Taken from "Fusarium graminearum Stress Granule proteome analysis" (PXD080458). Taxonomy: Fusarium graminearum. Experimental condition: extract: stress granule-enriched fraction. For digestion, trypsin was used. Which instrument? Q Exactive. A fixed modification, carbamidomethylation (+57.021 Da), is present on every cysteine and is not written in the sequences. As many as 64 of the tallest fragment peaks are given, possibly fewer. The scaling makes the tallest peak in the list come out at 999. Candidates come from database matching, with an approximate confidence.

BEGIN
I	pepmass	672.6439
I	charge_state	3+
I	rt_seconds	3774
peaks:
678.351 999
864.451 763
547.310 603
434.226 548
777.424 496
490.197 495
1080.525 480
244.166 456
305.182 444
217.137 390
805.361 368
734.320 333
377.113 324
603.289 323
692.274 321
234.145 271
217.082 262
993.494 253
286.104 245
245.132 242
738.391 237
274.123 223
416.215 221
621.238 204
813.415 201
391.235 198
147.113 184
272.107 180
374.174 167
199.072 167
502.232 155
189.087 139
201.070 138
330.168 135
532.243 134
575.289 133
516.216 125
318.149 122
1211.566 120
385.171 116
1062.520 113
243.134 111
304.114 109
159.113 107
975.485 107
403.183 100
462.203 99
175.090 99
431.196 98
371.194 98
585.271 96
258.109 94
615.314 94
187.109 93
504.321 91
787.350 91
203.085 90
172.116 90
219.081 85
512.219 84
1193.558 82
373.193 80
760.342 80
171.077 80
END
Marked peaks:
* 147.113 = y1
* 159.113 = internal SV-CO
* 175.090 = internal MA-CO
* 187.109 = internal SV
* 189.087 = internal TD-CO
* 199.072 = internal TD-H2O
* 201.070 = internal MS-H2O
* 203.085 = internal MA
* 217.082 = internal TD
* 217.137 = internal LM-CO
* 219.081 = internal MS
* 234.145 = y2
* 243.134 = internal IE
* 245.132 = internal LM
* 274.123 = b2
* 286.104 = internal SES-H2O
* 304.114 = internal SES
* 305.182 = y3
* 318.149 = internal SVM
* 330.168 = internal TDL
* 374.174 = internal MIE
* 377.113 = internal CTD
* 403.183 = internal SESV
* 416.215 = y4-H2O
* 431.196 = internal DLMA
* 434.226 = y4
* 462.203 = a4
* 490.197 = b4
* 547.310 = y5
* 585.271 = b5-H2O
* 678.351 = y6
* 734.320 = b6
* 777.424 = y7
* 787.350 = b7-H2O
* 805.361 = b7
* 864.451 = y8
* 975.485 = y9-H2O
* 993.494 = y9
* 1062.520 = y10-H2O
* 1080.525 = y10
* 1193.558 = y11-H2O
* 1211.566 = y11
Matches:
1. ICTDLMAMSESVMIEASK (99%)
PTMs: only the fixed ones
Formula: C82H142N20O30S4
Intensity explained: 75%
Backbone bonds with an ion: 14 of 17
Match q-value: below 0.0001
Source protein: DNA sliding clamp PCNA (FUG_LOCUS257833, A0A4E9DPA1)
Residues: 775-792
Species: Gibberella zeae
Neutral mass: 2014.910 Da
Residues whose order the peaks leave open: I1-C2, T3-D4, L5-M6